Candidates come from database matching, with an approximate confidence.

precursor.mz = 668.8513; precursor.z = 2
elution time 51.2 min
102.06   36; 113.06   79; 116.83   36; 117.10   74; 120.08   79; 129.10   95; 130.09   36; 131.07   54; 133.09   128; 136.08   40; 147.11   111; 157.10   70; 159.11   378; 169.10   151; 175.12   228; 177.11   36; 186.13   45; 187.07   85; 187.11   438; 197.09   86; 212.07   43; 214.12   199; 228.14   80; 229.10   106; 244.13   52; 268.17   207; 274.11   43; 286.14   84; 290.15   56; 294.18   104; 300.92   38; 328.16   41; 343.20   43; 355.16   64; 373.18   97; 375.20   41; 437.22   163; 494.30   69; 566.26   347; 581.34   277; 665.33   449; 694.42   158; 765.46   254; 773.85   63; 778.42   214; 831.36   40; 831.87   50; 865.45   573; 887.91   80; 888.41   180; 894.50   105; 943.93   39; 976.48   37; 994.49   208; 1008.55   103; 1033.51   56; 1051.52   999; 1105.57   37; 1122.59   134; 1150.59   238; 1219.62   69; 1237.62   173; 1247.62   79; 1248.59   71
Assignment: VSVGESLVEFDR (confident, 99%)
Modified residues: none
Chemical formula: C58H93N15O21
Calculated mass: 1335.6670 Da
Mass error: +15.7 ppm
Share of listed intensity explained: 64%
Bond coverage: 11 of 11
Species: Leuconostoc gelidum
Observed mass: 1335.688 Da
Annotation: 102.06 -> imm(E), 120.08 -> imm(F), 129.10 -> int VG-CO, 157.10 -> int VG, 159.11 -> a2, 169.10 -> b2-H2O, 175.12 -> y1, 187.07 -> int GE, 187.11 -> b2, 244.13 -> int SVG, 268.17 -> b3-H2O, 274.11 -> int GES, 286.14 -> int VGE, 290.15 -> y2, 343.20 -> b4, 373.18 -> int SVGE, 437.22 -> y3, 566.26 -> y4, 665.33 -> y5, 778.42 -> y6, 865.45 -> y7, 976.48 -> y8-H2O, 994.49 -> y8, 1033.51 -> y9-H2O, 1051.52 -> y9, 1150.59 -> y10, 1219.62 -> y11-H2O, 1237.62 -> y11

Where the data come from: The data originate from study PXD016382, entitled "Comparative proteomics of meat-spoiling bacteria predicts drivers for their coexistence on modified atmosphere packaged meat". Sample details: material: bacterial cells; medium: meat simulation medium; time: exponential growth phase. Proteins were proteolysed with trypsin. The mass spectrometer used was Q Exactive HF-X, with HCD as the fragmentation method.